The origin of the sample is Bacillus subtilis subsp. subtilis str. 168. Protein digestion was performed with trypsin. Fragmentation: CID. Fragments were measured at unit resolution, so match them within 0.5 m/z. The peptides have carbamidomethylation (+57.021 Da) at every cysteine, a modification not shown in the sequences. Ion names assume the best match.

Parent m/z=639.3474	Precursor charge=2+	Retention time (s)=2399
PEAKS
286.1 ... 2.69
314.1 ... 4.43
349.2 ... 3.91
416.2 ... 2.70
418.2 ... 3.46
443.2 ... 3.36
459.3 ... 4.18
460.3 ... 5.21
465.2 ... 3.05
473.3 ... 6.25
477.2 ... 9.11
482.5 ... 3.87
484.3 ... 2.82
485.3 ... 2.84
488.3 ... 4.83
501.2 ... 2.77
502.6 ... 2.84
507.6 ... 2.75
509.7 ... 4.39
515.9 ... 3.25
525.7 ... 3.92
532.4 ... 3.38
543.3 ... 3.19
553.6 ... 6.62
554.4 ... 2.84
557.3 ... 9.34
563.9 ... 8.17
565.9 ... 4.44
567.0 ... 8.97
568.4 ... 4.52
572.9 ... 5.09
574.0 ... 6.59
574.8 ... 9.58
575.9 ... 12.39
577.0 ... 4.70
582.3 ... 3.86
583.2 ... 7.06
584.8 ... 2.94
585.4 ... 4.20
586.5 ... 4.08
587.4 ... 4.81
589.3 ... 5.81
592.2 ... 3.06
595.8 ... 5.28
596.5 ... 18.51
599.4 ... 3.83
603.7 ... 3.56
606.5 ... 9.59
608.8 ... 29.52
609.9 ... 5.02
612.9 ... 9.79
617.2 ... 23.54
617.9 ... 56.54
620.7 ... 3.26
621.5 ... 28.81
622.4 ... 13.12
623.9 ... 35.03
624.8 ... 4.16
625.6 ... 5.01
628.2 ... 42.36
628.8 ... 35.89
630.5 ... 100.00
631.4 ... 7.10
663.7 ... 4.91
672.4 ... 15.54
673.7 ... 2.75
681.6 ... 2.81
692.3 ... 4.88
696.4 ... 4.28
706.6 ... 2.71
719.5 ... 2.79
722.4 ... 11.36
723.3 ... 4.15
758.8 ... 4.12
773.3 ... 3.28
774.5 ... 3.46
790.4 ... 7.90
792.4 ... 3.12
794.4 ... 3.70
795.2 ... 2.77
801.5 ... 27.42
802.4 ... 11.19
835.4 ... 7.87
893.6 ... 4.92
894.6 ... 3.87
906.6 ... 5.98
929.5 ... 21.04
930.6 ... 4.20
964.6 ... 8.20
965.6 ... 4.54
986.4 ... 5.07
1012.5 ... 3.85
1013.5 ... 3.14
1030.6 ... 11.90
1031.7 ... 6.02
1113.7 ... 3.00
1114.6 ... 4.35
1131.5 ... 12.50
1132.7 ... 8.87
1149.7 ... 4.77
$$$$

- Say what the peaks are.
  b(3)-H2O	314.1
y(3)	349.2
y(4)-H2O	459.3
y(4)	477.2
b(4)	488.3
y(5)-NH3	589.3
prec-H2O 2+	630.5
b(6)	672.4
y(7)	790.4
b(7)	801.5
b(7) iso1	802.4
b(8)	929.5
b(8) iso1	930.6
b(9)-H2O	1012.5
b(9)	1030.6
b(9) iso1	1031.7
b(10)-NH3	1114.6
b(10)	1131.5
b(10) iso1	1132.7

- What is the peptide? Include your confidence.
  1. SMLRAIEQTTK - 0.99

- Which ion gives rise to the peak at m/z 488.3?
  The peak at m/z 488.3 comes from b(4), that is, the first 4 residues (SMLR), charge 1+.